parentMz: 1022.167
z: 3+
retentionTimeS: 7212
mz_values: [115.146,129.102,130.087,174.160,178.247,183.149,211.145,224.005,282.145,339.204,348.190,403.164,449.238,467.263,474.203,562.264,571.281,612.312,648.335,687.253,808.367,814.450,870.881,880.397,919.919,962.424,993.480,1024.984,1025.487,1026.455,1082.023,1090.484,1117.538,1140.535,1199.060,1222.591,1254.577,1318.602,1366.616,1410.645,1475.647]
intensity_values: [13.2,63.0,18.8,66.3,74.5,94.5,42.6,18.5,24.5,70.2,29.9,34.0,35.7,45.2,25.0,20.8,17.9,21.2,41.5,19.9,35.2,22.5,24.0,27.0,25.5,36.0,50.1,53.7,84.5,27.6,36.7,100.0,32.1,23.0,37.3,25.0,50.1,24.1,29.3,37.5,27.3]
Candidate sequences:
- TTPIQQYALPLVHQGYDIM[+15.9949]AC[+57.0215]AQTGSGK	good
Calculated mass: 3063.4794 Da; Share of listed intensity explained: 28%; Bonds covered: 6 of 27; Taxon: Caenorhabditis elegans; Measured neutral mass: 3063.479 Da; Order not shown by the fragments: T1-L9, P10-L11, V12-A20, A22-Q23, G25-K28
Identified fragments: 129.102 -> y1-H2O, 130.087 -> y1-NH3, 282.145 -> b3-H2O, 348.190 -> y4, 449.238 -> y5, 648.335 -> y7, 808.367 -> y8, 919.919 -> y17^2+, 1024.984 -> y19^2+, 1025.487 -> y19^2+ isotope, 1410.645 -> y14-CH4SO

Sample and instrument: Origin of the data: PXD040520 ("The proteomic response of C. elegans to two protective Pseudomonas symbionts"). Sample: Caenorhabditis elegans. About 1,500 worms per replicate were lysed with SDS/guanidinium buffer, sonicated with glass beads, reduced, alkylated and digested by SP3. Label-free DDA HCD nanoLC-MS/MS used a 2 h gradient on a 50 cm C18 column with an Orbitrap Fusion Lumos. Sample conditions: material: whole body; genotype: wild type; treatment: Escherichia coli OP50 (control); time: 12 h post L4 (young adult); medium: peptone-free medium plates. The protein sample was treated with trypsin for digestion. The measurements used Orbitrap Fusion Lumos as the mass spectrometer and HCD for fragmentation.